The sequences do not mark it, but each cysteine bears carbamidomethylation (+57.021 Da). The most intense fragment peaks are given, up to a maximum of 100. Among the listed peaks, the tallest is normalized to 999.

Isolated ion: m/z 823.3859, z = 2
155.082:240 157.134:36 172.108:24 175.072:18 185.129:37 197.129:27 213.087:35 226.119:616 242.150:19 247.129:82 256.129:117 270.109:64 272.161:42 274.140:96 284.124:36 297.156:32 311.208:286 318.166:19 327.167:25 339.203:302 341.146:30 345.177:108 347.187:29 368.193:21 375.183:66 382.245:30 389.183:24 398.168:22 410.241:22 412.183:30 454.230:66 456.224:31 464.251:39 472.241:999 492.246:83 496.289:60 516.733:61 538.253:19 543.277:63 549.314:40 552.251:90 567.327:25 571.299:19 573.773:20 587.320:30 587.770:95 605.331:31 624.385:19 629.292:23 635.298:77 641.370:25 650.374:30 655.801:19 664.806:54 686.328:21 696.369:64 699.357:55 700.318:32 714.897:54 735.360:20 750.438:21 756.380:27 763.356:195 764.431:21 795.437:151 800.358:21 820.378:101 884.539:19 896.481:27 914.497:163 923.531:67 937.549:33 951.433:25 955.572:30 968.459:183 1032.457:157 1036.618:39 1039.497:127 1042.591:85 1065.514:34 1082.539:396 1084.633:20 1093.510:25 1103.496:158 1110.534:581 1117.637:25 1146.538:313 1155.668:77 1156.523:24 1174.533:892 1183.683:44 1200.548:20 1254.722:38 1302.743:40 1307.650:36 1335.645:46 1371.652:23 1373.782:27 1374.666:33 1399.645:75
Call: RM[Oxidation]AYPQGPDAAPGALD (likely, 70%); something unlisted (long shot, 30%)
Measured neutral mass: 1644.757 Da
Peak assignments: 247.129 -> y2, 318.166 -> y3, 472.241 -> y5, 543.277 -> y6, 375.183 -> b3, 635.298 -> b5, 763.356 -> b6, 820.378 -> b7, 1032.457 -> b9, 516.733 -> b9(2+), 1103.496 -> b10, 552.251 -> b10(2+), 1174.533 -> b11, 587.770 -> b11(2+), 664.806 -> b13(2+), 1399.645 -> b14, 454.230 -> y5-H2O, 571.299 -> b5-CH4SO, 699.357 -> b6-CH4SO, 756.380 -> b7-CH4SO, 968.459 -> b9-CH4SO, 1039.497 -> b10-CH4SO, 1110.534 -> b11-CH4SO, 1156.523 -> b11-H2O, 655.801 -> b13-H2O(2+), 1335.645 -> b14-CH4SO, 347.187 -> a3, 735.360 -> a6, 1146.538 -> a11, 1371.652 -> a14, 226.119 -> int APG, 242.150 -> int GAL, 270.109 -> int GPD, 284.124 -> int PDA, 297.156 -> int AAPG, 339.203 -> int PGAL, 341.146 -> int GPDA, 389.183 -> int YPQ, 398.168 -> int QGPD

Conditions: Note that the peptides were measured with no protease digestion. Instrument used: Q Exactive.